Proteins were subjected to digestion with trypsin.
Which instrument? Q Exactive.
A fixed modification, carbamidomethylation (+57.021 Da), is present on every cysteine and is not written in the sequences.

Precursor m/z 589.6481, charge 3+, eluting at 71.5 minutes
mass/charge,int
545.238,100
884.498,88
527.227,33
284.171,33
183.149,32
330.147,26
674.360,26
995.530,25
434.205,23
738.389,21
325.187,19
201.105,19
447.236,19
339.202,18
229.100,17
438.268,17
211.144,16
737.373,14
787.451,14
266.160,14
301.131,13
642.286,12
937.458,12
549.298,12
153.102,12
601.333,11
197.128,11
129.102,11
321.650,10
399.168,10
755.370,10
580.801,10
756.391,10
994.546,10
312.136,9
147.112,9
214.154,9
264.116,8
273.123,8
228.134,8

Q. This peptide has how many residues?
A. Number of residues: 15.

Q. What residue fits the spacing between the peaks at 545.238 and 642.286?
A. Observed difference: 97.048. Matching residue: proline (P). Residue mass: 97.053.

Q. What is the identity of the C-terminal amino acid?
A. Lysine, written K.

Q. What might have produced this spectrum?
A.
* PMTSQPLQPINLYHK - 0.99

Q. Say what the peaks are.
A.
| m/z | ion |
|---|---|
| 129.102 | y1-H2O |
| 147.112 | y1 |
| 183.149 | int PL-CO |
| 201.105 | a2 |
| 211.144 | int PL |
| 228.134 | int IN |
| 229.100 | b2 |
| 266.160 | y2-H2O |
| 284.171 | y2 |
| 301.131 | int YH |
| 312.136 | b3-H2O |
| 325.187 | int PIN |
| 330.147 | b3 |
| 339.202 | int QPL |
| 399.168 | b4-H2O |
| 438.268 | int PINL |
| 447.236 | y3 |
| 527.227 | b5-H2O |
| 545.238 | b5 |
| 601.333 | int PINLY |
| 642.286 | b6 |
| 674.360 | y5 |
| 738.389 | int PINLYH |
| 755.370 | b7 |
| 787.451 | y6 |
| 884.498 | y7 |
| 995.530 | y8-NH3 |

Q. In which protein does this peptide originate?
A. Microtubule-associated protein futsch,Electromotor neuron-associated protein 2 (MEDL_48354, A0A8S3TQ29), residues 369 to 383.

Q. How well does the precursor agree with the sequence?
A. The m/z should be 589.6468 in theory, so the error is +2.2 ppm.